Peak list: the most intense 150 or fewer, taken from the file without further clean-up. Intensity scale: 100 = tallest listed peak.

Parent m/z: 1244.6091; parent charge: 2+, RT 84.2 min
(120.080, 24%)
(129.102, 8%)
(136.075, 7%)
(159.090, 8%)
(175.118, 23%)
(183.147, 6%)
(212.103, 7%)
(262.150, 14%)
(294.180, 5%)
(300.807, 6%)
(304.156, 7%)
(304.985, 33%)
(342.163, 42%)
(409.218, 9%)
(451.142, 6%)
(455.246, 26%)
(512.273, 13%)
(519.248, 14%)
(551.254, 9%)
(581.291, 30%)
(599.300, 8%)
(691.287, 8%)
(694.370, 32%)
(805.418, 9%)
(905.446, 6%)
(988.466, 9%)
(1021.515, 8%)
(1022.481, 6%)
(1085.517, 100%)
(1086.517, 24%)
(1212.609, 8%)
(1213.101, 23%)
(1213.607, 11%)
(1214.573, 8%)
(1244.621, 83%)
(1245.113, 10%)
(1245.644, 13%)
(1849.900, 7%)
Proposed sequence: (+42.01)-ADLLGSILSSM(+15.99)EKPPSLGDQESR
Probability correct: 90%
Molecular formula: C104H174N28O40S; Calculated monoisotopic mass: 2487.2163 Da; Precursor mass error: -5.1 ppm; Explained intensity: 57%; Cleavages seen: 10 of 22; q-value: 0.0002; Species: Mus musculus; Residues the ladder does not order: A1-L3, I7-K13, P15-L17, G18-D19, Q20-E21
Fragment matches: 175.118 -> y1, 262.150 -> y2, 519.248 -> y4, 691.287 -> y6, 988.466 -> y9, 1085.517 -> y10, 342.163 -> b3, 455.246 -> b4, 512.273 -> b5, 599.300 -> b6, 581.291 -> b6-H2O, 694.370 -> b7-H2O, 1212.609 -> parent-CH4SO++, 1086.517 -> y10 M+1, 1213.101 -> parent-CH4SO++ M+1, 1213.607 -> parent-CH4SO++ M+2

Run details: The sample under study is from Mus musculus. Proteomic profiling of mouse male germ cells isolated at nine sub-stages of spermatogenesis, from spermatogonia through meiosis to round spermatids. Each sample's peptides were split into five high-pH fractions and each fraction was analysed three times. Recorded for this sample: material: male germ cells; fraction: fraction 4. Digest: trypsin. Fragmentation: HCD; instrument: Q Exactive HF.